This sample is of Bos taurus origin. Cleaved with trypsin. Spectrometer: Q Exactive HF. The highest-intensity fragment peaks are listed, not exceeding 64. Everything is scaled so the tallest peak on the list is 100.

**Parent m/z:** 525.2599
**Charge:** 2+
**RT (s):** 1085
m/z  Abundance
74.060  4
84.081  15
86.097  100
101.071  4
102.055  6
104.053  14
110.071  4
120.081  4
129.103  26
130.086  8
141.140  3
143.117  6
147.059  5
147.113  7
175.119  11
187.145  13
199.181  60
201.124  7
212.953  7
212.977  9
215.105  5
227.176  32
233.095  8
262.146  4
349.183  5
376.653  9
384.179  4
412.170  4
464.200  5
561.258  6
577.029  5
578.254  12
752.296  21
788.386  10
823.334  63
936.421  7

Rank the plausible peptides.
ILAC[Propionamide]NDSSR
Confidence in the match: probable

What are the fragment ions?
imm(L/I) 86.097, y1 175.119, a2 199.181, b2 227.176, y3 349.183, y6²⁺ 376.653, y7²⁺ 412.170, y5 578.254, y6 752.296, y7 823.334, y8 936.421